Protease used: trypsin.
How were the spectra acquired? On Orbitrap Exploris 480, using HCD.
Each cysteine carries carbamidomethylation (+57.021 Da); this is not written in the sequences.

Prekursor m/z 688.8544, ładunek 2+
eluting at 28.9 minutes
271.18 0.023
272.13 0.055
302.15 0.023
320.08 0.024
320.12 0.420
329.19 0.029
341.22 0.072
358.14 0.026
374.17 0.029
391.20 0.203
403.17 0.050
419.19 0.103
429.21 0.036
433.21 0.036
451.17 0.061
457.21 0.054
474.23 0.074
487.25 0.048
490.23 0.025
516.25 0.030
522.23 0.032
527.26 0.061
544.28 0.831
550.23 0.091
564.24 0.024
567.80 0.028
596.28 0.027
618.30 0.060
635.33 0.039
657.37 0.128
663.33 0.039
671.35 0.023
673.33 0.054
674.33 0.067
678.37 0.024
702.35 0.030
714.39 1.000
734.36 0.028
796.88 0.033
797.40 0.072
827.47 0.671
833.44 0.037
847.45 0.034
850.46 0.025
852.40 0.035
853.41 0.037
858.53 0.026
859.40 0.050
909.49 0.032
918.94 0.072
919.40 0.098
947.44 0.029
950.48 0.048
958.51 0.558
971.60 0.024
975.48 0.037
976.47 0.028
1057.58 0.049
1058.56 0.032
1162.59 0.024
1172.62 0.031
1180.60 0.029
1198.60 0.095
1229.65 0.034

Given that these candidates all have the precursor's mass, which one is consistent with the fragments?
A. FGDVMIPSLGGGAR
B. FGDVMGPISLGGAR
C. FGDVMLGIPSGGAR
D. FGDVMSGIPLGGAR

Answer: C

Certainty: very high, 99%
Fragment assignments: 272.13 internal GDV; 302.15 internal MLG; 320.12 b3; 329.19 y7²⁺; 391.20 a4; 403.17 internal GDVM; 419.19 b4; 429.21 y5-H2O; 527.26 y6-NH3; 544.28 y6; 550.23 b5; 635.33 a6; 657.37 y7; 663.33 b6; 714.39 y8; 827.47 y9; 833.44 b8; 958.51 y10; 1057.58 y11; 1172.62 y12; 1229.65 y13